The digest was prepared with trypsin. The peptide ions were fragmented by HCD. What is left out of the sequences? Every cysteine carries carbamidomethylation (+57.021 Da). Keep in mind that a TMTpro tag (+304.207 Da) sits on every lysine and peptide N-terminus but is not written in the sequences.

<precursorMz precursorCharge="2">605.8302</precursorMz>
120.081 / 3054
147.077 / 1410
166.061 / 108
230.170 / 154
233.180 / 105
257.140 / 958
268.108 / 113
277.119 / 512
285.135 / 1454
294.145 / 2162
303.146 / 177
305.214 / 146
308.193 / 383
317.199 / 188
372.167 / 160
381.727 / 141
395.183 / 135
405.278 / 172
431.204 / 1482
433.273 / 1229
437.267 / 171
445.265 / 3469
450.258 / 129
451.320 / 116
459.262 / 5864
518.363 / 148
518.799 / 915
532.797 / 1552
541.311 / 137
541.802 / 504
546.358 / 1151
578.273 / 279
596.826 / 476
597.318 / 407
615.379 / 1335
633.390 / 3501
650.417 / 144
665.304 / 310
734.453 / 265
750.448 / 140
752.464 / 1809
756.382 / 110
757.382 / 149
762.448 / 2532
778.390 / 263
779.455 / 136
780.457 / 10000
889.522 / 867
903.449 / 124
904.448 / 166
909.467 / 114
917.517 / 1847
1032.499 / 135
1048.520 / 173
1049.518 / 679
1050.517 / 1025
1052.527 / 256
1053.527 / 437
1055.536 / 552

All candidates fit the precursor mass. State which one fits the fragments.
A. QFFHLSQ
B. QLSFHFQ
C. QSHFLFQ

Answer: B (QLSFHFQ).

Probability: 99%
Marked peaks: 147.077 -> y1, 294.145 -> y2, 431.204 -> y3, 578.273 -> y4, 665.304 -> y5, 778.390 -> y6, 433.273 -> b1, 546.358 -> b2, 633.390 -> b3, 780.457 -> b4, 917.517 -> b5, 459.262 -> b5²⁺, 532.797 -> b6²⁺, 277.119 -> y2-NH3, 615.379 -> b3-H2O, 762.448 -> b4-H2O, 450.258 -> b5-H2O²⁺, 405.278 -> a1, 518.363 -> a2, 752.464 -> a4, 889.522 -> a5, 596.826 -> precursor-H2O²⁺, 597.318 -> precursor-NH3²⁺, 257.140 -> int(FH-CO), 285.135 -> int(FH), 372.167 -> int(SFH), 120.081 -> F immonium, 305.214 -> whole tag